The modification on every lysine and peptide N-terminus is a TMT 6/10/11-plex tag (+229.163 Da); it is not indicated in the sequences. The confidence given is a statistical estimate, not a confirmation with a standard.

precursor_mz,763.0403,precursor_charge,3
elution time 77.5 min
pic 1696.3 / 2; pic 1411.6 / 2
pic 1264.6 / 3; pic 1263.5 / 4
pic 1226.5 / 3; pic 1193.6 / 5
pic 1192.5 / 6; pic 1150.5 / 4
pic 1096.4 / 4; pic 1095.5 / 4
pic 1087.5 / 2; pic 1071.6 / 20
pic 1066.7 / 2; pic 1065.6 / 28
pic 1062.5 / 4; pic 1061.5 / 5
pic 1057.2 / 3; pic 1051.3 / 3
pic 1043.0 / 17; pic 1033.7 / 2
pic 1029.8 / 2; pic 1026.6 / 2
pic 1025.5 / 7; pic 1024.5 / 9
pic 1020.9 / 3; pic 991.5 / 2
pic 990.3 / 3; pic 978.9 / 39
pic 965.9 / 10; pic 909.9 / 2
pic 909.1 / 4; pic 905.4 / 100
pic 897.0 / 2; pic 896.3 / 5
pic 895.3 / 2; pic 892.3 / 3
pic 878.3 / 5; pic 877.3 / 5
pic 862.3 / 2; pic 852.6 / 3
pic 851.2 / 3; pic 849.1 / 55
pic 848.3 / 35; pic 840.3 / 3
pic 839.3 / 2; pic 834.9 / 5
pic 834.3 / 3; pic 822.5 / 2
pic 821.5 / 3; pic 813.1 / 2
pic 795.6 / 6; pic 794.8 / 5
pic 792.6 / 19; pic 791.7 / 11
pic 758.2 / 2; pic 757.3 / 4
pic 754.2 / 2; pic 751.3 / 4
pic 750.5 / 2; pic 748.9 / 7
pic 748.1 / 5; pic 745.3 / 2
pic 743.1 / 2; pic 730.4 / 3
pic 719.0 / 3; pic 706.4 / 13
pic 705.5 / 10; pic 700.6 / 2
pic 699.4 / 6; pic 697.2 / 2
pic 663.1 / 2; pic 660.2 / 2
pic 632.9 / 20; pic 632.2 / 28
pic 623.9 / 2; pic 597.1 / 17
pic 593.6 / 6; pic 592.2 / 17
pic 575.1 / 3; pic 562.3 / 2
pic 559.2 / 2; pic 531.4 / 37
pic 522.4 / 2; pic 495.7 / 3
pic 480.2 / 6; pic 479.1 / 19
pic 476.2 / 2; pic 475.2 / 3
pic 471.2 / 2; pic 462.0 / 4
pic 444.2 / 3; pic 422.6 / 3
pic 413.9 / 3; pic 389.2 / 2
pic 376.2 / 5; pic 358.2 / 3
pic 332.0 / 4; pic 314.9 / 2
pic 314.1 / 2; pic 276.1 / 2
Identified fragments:
* 332.0 = y3
* 479.1 = y4
* 592.2 = y5
* 877.3 = y8
* 1024.5 = y9
* 1095.5 = y10
* 1226.5 = y11
* 1061.5 = b8
* 1192.5 = b9
* 597.1 = b9++
* 1263.5 = b10
* 791.7 = b13++
* 848.3 = b14++
* 905.4 = b15++
* 978.9 = b16++
* 1043.0 = b17++
* 531.4 = b3 or b8++
* 632.2 = b10++ or a4
* 705.5 = y6 or b11++
* 480.2 = y4 iso1
* 1025.5 = y9 iso1
* 1062.5 = b8 iso1
* 1096.4 = y10 iso1
* 1193.6 = b9 iso1
* 1264.6 = b10 iso1
Best match: SVDETTQAMAFDGIIFQGQ (good, 90%)
Chemical formula: C97[13C]4H156N23[15N]O34S
Precursor error: -2.2 ppm
Matched intensity: 52%
Bonds covered: 9 of 18
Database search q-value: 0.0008
Taxon: Homo sapiens
Neutral mass: 2286.099 Da
Peptide ends: one end was not made by the enzyme
Order not fixed by the main ion series: S1-A8, D12-G13, G18-Q19

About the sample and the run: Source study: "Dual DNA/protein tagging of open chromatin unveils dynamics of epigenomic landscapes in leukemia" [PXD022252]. Organism: Homo sapiens. Biotin-labelled nuclear lysates enriched on streptavidin beads, on-bead LysC/trypsin digestion, TMT labelling, pooling, basic reversed-phase fractionation into 24 fractions; nanoLC on Accucore C18, Orbitrap Fusion with SPS-MS3 TMT quantification. Recorded for this sample: material: nuclear lysate; extract: streptavidin enrichment of biotin-tagged chromatin proteins. The peptides come from proteins digested with trypsin. Acquired on LTQ Orbitrap with CID. Fragment tolerance: 0.5 m/z.